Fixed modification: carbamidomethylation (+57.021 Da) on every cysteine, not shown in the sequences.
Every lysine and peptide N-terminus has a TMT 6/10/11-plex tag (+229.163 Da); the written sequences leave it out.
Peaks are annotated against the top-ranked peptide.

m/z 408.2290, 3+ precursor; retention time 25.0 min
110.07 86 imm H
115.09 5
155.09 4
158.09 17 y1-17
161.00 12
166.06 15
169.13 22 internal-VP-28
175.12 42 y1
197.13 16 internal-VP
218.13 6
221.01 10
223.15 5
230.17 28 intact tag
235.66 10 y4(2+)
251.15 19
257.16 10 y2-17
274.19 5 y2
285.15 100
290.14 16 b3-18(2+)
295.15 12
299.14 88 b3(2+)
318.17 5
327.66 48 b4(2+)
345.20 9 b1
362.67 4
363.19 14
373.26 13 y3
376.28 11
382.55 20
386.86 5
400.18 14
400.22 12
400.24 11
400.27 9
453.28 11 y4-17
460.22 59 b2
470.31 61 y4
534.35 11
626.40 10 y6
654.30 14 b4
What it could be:
1) DDHGVPVVR | very strong
Modified residues: only the fixed ones
Formula: C50[13C]4H88N15[15N]O16
Matched intensity: 65%
Bonds covered: 8 of 8
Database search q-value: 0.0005
Protein's organism: Rattus norvegicus
Precursor neutral mass: 1221.665 Da

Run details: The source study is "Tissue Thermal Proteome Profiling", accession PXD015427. Source organism: Rattus norvegicus. The digesting enzyme was trypsin. Run on Q Exactive, fragmented with HCD.